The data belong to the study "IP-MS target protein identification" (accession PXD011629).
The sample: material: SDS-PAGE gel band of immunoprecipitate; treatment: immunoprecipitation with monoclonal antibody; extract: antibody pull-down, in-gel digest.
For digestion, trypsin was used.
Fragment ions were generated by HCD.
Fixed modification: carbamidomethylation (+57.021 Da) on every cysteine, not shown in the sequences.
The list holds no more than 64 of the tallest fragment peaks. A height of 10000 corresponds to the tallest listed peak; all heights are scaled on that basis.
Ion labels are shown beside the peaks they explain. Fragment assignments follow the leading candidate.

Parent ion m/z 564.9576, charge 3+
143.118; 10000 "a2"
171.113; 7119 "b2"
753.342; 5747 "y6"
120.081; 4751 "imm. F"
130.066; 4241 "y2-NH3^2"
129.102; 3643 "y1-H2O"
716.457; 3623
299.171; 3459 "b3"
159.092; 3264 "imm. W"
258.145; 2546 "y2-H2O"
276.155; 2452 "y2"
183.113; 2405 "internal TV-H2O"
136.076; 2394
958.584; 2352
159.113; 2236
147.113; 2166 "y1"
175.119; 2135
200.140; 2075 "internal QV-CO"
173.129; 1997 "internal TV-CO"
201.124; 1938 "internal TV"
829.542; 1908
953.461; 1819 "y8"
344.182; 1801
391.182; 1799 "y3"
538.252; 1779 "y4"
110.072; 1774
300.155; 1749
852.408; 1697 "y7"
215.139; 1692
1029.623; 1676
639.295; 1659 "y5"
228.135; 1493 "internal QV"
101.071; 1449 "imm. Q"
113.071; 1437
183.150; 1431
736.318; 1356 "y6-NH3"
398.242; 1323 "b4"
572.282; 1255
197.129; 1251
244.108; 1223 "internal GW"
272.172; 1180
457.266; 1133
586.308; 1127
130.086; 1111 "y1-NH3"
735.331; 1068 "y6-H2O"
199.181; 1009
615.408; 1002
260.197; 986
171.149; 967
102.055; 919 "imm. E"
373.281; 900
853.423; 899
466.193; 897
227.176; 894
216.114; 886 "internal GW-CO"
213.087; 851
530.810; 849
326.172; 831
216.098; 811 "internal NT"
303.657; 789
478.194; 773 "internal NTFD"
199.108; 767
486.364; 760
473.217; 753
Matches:
- GIQVVGWTVNTFDEK [0.99]
Modified residues: none | Elemental formula: C77H117N19O24 | Calculated mass: 1691.8519 Da | Error: -0.5 ppm | Explained intensity: 64% | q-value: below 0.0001 | From protein: Glycerophosphodiester phosphodiesterase 1 (GDE1, Q9NZC3) | Protein's organism: Homo sapiens | Measured neutral mass: 1691.851 Da | Order taken from the database: G1-I2, V5-W7